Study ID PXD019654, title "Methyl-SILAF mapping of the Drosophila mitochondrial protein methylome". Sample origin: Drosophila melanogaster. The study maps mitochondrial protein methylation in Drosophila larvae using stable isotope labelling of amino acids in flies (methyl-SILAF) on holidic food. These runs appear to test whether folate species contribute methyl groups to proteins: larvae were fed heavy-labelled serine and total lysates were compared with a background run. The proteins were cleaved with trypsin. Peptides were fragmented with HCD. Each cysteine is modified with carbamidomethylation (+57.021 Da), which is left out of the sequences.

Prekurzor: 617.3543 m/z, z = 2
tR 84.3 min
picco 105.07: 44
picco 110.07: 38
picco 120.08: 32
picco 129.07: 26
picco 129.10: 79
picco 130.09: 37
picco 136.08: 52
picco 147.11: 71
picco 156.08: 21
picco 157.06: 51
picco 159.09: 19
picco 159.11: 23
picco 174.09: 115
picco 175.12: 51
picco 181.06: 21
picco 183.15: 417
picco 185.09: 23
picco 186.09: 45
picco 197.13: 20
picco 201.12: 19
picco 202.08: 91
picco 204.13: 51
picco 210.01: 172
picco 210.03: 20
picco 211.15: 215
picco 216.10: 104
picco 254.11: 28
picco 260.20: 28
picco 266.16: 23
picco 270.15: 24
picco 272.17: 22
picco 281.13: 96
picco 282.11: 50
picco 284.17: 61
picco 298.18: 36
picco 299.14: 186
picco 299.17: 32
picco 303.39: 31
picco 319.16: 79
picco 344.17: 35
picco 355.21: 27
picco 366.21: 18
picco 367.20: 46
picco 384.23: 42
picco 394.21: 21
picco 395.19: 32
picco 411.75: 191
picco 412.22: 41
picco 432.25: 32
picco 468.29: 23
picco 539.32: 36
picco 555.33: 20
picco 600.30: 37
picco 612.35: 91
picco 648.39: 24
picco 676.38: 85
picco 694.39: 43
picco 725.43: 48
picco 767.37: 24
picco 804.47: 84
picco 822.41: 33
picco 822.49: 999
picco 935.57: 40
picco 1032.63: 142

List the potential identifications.
NSPIPLGSLAHK (prob. 0.99)

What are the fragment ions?
147.11 -> y1 +K | 284.17 -> y2 +H | 355.21 -> y3 +A | 555.33 -> y5 +SL | 612.35 -> y6 +G | 725.43 -> y7 +L | 822.49 -> y8 +P | 411.75 -> y8^2 | 935.57 -> y9 +I | 1032.63 -> y10 +P | 202.08 -> b2 +NS | 299.14 -> b3 +P | 412.22 -> b4 +I | 129.10 -> y1-18 | 130.09 -> y1-17 | 266.16 -> y2-18 | 804.47 -> y8-18 | 281.13 -> b3-18 | 282.11 -> b3-17 | 394.21 -> b4-18 | 395.19 -> b4-17 | 174.09 -> a2 | 384.23 -> a4 | 183.15 -> internal PI-28 | 185.09 -> internal SP | 201.12 -> internal SL | 211.15 -> internal PI | 298.18 -> internal SPI | 539.32 -> internal PLGSLA | 110.07 -> imm. H

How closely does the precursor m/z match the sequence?
Calc. m/z 617.3511, error +5.1 ppm.